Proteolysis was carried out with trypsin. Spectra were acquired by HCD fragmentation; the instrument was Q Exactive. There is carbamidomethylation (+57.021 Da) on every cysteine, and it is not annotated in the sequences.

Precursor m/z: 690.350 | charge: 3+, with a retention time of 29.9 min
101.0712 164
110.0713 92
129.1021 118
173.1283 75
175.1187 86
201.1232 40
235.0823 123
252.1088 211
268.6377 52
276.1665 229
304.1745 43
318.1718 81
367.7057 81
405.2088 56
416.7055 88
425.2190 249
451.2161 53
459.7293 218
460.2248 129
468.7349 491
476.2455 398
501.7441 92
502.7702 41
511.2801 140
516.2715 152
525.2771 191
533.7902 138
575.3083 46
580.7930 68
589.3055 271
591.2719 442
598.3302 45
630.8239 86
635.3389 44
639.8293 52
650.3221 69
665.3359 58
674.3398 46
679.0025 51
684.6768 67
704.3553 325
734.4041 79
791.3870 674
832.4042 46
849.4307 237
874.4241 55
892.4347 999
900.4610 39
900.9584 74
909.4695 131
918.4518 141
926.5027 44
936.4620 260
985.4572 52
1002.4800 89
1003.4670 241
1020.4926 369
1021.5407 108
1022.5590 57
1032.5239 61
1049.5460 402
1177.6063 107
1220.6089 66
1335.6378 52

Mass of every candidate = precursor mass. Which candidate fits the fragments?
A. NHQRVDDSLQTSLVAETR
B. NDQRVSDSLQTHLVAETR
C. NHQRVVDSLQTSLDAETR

NHQRVVDSLQTSLDAETR, labeled C.

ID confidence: 99%
Annotated peaks: 175.1187 (y1 +R); 276.1665 (y2 +T); 405.2088 (y3 +E); 476.2455 (y4 +A); 591.2719 (y5 +D); 704.3553 (y6 +L); 791.3870 (y7 +S); 892.4347 (y8 +T); 1020.4926 (y9 +Q); 1220.6089 (y11 +SL); 1335.6378 (y12 +D); 909.4695 (y16++); 252.1088 (b2 +NH); 268.6377 (b4++ +QR); 635.3389 (b5 +V); 318.1718 (b5++); 734.4041 (b6 +V); 367.7057 (b6++); 849.4307 (b7 +D); 425.2190 (b7++); 936.4620 (b8 +S); 468.7349 (b8++); 1049.5460 (b9 +L); 525.2771 (b9++); 1177.6063 (b10 +Q); 589.3055 (b10++); 639.8293 (b11++ +T); 874.4241 (y8-H2O); 1002.4800 (y9-H2O); 1003.4670 (y9-NH3); 501.7441 (y9-H2O++); 900.4610 (y16-H2O++); 900.9584 (y16-NH3++); 235.0823 (b2-NH3); 832.4042 (b7-NH3); 416.7055 (b7-NH3++); 918.4518 (b8-H2O); 459.7293 (b8-H2O++); 460.2248 (b8-NH3++); 1032.5239 (b9-NH3); 516.2715 (b9-H2O++); 580.7930 (b10-NH3++); 630.8239 (b11-H2O++); 674.3398 (b12-H2O++); 684.6768 (p-NH3+++); 173.1283 (SL-CO internal); 201.1232 (SL internal); 101.0712 (Q immonium); 110.0713 (H immonium)